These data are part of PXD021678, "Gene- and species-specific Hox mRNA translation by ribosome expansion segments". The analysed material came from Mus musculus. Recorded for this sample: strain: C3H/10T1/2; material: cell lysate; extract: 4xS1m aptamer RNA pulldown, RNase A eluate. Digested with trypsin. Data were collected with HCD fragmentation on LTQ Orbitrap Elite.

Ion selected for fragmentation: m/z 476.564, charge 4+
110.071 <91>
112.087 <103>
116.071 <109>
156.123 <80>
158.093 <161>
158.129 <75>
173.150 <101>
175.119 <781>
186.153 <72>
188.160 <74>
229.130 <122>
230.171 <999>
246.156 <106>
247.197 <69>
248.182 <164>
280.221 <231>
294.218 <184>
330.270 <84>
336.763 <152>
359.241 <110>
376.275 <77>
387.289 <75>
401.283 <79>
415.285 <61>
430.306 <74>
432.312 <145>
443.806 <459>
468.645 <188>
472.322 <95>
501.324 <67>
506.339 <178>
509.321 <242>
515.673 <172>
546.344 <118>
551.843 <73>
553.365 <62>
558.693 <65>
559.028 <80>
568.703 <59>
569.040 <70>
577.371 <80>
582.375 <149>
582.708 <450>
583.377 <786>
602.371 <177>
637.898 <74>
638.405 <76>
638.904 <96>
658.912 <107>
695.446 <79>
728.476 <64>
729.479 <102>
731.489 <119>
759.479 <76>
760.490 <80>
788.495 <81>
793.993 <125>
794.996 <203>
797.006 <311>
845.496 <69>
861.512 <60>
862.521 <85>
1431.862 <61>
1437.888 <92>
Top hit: [TMT6plex]-K[TMT6plex]LTTDGK[TMT6plex]LIAR - very strong
Mods: a TMT 6/10/11-plex tag on the N-terminus, a TMT 6/10/11-plex tag on K1 and a TMT 6/10/11-plex tag on K7
Elemental formula: C77[13C]12H158N19[15N]3O22
Calculated monoisotopic mass: 1902.2235 Da
Bonds covered: 9 of 10
Precursor neutral mass: 1902.227 Da
Assignments:
110.071 <91> [?]
112.087 <103> [immonium R-NH3]
116.071 <109> [?]
156.123 <80> [?]
158.093 <161> [y1-NH3]
158.129 <75> [?]
173.150 <101> [?]
175.119 <781> [y1]
186.153 <72> [?]
188.160 <74> [?]
229.130 <122> [y2-NH3]
230.171 <999> [tag ion]
246.156 <106> [y2]
247.197 <69> [?]
248.182 <164> [?]
280.221 <231> [?]
294.218 <184> [b1(2+)]
330.270 <84> [?]
336.763 <152> [?]
359.241 <110> [y3]
376.275 <77> [?]
387.289 <75> [?]
401.283 <79> [b3(2+)]
415.285 <61> [?]
430.306 <74> [?]
432.312 <145> [?]
443.806 <459> [y6(2+)]
468.645 <188> [?]
472.322 <95> [y4]
501.324 <67> [y7(2+)]
506.339 <178> [?]
509.321 <242> [b5(2+)]
515.673 <172> [b8(3+)]
546.344 <118> [?]
551.843 <73> [y8(2+)]
553.365 <62> [b9(3+)]
558.693 <65> [?]
559.028 <80> [?]
568.703 <59> [?]
569.040 <70> [?]
577.371 <80> [?]
582.375 <149> [?]
582.708 <450> [?]
583.377 <786> [?]
602.371 <177> [y9(2+)]
637.898 <74> [?]
638.405 <76> [?]
638.904 <96> [?]
658.912 <107> [y10(2+)]
695.446 <79> [?]
728.476 <64> [?]
729.479 <102> [?]
731.489 <119> [?]
759.479 <76> [?]
760.490 <80> [?]
788.495 <81> [?]
793.993 <125> [?]
794.996 <203> [?]
797.006 <311> [?]
845.496 <69> [?]
861.512 <60> [?]
862.521 <85> [?]
1431.862 <61> [?]
1437.888 <92> [?]